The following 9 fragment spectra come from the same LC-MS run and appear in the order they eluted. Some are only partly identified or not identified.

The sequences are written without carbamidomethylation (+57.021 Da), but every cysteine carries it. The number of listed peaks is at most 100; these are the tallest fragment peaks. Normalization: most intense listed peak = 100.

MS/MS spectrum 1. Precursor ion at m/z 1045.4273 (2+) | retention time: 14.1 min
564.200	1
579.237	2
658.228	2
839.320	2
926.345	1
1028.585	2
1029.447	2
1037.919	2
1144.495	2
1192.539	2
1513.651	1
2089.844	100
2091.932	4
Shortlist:
#1 RS[Phospho]PSAPAATSSASSSTSSY[Phospho]K [outside chance]
#2 RSPS[Phospho]APAATSSASSSTSSY[Phospho]K [outside chance]
#3 RS[Phospho]PSAPAATSSASSSTS[Phospho]SYK [outside chance]
#4 RS[Phospho]PSAPAATSSASSSTSS[Phospho]YK [outside chance]
Peak annotations for the leading candidate:
- 564.200: y4
- 579.237: b5
- 839.320: y7
- 926.345: y8
- 2089.844: precursor

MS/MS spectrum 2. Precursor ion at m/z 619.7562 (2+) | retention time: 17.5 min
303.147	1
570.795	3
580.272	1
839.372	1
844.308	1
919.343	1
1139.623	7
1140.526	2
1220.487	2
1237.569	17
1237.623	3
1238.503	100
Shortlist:
#1 YRPS[Phospho]MEGYR [favoured]
#2 Y[Phospho]RPSMEGYR [outside chance]
#3 YRPSMEGY[Phospho]R [outside chance]
Peak annotations for the leading candidate:
- 303.147: b2-NH3
- 844.308: b6
- 919.343: y7
- 1238.503: precursor

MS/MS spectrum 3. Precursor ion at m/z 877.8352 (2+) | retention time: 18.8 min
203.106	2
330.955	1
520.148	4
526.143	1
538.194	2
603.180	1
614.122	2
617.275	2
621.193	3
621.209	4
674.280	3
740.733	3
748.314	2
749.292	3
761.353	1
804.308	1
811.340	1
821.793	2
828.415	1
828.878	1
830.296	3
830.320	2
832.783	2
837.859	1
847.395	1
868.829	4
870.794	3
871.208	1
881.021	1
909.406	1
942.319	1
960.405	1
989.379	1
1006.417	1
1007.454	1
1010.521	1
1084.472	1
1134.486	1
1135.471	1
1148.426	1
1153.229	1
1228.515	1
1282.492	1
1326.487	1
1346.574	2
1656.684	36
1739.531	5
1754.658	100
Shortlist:
#1 FY[Phospho]ETKEESY[Phospho]SPSK [outside chance]
#2 FY[Phospho]ETKEESYS[Phospho]PSK [outside chance]
#3 FY[Phospho]ETKEESYSPS[Phospho]K [outside chance]
#4 FY[Phospho]ETKEES[Phospho]YSPSK [outside chance]
Peak annotations for the leading candidate:
- 520.148: b3
- 603.180: b4-H2O
- 621.193: b4
- 674.280: y11-NH3(2+)
- 749.292: b5
- 804.308: y12(2+)
- 868.829: precursor-H2O(2+)
- 989.379: b7-H2O
- 1134.486: y9
- 1346.574: y11-H2O
- 1754.658: precursor

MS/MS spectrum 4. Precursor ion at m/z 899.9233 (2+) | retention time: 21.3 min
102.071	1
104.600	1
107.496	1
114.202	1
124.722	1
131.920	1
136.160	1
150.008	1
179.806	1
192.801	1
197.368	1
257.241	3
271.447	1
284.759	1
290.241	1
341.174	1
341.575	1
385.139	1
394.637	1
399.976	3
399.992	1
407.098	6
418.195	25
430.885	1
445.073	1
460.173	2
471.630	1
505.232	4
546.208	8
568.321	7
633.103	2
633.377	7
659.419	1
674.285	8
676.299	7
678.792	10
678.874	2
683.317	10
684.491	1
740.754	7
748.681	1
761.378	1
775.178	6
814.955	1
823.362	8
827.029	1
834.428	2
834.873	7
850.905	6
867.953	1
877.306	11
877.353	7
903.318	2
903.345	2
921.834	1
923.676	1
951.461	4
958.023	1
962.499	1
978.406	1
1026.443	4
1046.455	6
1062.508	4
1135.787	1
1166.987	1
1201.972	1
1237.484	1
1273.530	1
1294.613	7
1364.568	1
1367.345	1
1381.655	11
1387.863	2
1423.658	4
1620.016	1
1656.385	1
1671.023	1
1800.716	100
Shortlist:
#1 RM[Oxidation]NQARLGLGT[Phospho]EGSGR [favoured]
#2 RM[Oxidation]NQARLGLGTEGS[Phospho]GR [outside chance]
Peak annotations for the leading candidate:
- 418.195: b3
- 505.232: y5
- 1026.443: y10
- 1294.613: b11
- 1381.655: y13
- 1423.658: b12

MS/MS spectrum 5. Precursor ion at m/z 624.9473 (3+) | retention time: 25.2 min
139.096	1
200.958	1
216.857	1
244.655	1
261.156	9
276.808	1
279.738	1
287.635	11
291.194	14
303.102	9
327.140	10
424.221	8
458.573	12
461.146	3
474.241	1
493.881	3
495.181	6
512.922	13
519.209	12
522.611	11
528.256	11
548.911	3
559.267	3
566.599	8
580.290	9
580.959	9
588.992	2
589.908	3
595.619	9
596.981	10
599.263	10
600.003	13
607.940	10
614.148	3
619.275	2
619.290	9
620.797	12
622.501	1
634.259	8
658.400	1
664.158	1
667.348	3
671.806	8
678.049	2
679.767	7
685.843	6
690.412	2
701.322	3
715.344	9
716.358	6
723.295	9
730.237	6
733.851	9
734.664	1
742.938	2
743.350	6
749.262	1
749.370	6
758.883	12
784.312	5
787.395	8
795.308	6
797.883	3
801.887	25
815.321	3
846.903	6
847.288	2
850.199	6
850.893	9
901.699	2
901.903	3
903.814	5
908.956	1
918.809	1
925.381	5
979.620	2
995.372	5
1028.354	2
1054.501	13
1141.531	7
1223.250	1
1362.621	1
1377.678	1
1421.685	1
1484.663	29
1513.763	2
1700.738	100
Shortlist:
#1 ATSEEDVSIKS[Phospho]PICEK [probable]
Mods: phosphorylation on S11 | Matched intensity: 33% | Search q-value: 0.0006
Peak annotations:
- 619.275: precursor-NH3(3+)
- 620.797: y10(2+)
- 715.344: y6-H3PO4
- 795.308: y6-H2O
- 801.887: y14-H3PO4(2+)
- 1054.501: y8
- 1141.531: y9
- 1484.663: y12
- 1700.738: y14

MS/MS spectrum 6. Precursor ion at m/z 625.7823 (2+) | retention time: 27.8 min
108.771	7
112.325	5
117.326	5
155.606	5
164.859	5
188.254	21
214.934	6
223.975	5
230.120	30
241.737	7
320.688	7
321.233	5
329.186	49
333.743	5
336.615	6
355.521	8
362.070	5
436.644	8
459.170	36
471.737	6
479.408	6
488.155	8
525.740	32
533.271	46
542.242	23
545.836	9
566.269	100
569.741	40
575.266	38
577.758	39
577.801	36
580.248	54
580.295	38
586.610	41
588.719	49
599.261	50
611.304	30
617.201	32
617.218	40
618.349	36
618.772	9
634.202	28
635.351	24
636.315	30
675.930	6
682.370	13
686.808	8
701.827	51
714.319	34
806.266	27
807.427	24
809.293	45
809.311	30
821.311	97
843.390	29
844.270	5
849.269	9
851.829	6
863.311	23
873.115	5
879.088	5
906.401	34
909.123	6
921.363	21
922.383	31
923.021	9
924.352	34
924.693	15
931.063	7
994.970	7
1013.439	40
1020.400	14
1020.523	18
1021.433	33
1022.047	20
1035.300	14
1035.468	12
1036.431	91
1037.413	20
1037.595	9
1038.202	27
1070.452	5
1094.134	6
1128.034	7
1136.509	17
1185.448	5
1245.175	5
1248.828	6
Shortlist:
#1 TINLY[Phospho]YNNR [secure]
Mods: phosphorylation on Y5 | Matched intensity: 18% | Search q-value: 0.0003
Peak annotations:
- 329.186: b3
- 566.269: y4
- 575.266: y8(2+)
- 809.293: y5
- 922.383: y6
- 1036.431: y7

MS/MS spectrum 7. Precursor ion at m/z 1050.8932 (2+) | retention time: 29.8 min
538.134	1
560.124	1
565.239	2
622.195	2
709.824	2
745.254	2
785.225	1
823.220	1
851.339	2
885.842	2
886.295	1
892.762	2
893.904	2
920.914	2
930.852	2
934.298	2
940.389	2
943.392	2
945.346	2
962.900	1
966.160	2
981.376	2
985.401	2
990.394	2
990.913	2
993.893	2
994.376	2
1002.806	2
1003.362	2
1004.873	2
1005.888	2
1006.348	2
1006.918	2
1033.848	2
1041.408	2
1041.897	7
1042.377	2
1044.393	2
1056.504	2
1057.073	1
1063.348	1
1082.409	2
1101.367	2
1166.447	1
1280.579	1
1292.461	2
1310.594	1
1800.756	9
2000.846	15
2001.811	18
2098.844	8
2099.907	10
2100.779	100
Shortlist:
#1 NYSHHNGLDELTCCVS[Phospho]D [probable]
Mods: phosphorylation on S16 | Matched intensity: 50% | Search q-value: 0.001
Peak annotations:
- 622.195: y5-H3PO4
- 851.339: b14(2+)
- 934.298: y7
- 1041.897: precursor-H2O(2+)
- 1042.377: precursor-NH3(2+)
- 1063.348: y8
- 1280.579: b11
- 1800.756: b15
- 2100.779: precursor

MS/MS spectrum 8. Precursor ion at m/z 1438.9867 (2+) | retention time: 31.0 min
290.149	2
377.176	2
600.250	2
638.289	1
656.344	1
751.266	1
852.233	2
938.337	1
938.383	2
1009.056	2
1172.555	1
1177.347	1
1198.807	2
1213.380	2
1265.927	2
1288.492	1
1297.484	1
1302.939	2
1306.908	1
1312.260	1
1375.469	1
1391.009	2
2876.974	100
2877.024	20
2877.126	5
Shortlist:
#1 GAYGGGY[Phospho]GGYDDYNGYNDGY[Phospho]GFGSDR [outside chance]
#2 GAY[Phospho]GGGYGGYDDYNGYNDGY[Phospho]GFGSDR [outside chance]
#3 GAYGGGYGGY[Phospho]DDYNGYNDGY[Phospho]GFGSDR [outside chance]
Peak annotations for the leading candidate:
- 290.149: y2
- 377.176: y3
- 638.289: y6
- 751.266: y13(2+)
- 938.337: y8
- 1213.380: b12
- 2876.974: precursor

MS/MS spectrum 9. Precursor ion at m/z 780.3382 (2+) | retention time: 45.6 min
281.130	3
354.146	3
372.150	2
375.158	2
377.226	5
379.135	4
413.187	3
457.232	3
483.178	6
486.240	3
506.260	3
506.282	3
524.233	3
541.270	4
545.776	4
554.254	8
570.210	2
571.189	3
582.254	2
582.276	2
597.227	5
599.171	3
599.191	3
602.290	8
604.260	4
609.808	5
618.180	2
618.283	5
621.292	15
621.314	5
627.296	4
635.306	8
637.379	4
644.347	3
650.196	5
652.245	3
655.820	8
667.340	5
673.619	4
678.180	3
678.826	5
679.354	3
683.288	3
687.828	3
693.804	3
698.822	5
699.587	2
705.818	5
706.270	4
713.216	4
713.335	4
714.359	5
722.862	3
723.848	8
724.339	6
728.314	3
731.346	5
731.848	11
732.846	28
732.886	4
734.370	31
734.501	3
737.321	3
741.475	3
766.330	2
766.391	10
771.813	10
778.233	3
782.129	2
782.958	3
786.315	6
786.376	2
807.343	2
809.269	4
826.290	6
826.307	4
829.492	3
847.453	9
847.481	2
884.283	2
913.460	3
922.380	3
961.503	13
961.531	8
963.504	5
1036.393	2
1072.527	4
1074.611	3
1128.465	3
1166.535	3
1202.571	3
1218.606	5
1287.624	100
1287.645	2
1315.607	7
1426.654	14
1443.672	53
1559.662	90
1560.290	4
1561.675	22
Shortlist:
#1 SSS[Phospho]QENLLDEVMK [uncertain]
#2 SS[Phospho]SQENLLDEVMK [outside chance]
#3 S[Phospho]SSQENLLDEVMK [outside chance]
Peak annotations for the leading candidate:
- 372.150: b4-H3PO4
- 377.226: y3
- 457.232: int(LDEV)
- 506.260: y4
- 545.776: y9(2+)
- 599.171: b5
- 604.260: y5-NH3
- 609.808: y10(2+)
- 621.292: y5
- 687.828: y12-H3PO4(2+)
- 713.216: b6
- 728.314: b7-H3PO4
- 731.346: precursor-H3PO4(2+)
- 734.370: y6
- 771.813: precursor-NH3(2+)
- 809.269: b7-NH3
- 826.290: b7
- 847.453: y7
- 961.503: y8
- 1036.393: b9-H2O
- 1072.527: y9-H2O
- 1218.606: y10
- 1287.624: y11-H3PO4
- 1315.607: b12-H3PO4
- 1559.662: precursor

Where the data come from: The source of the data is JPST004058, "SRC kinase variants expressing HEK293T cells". The sample derives from Homo sapiens. Sample details: strain: HEK293T; material: cell lysate; extract: TiO2 phosphopeptide enrichment. Proteins were proteolysed with trypsin.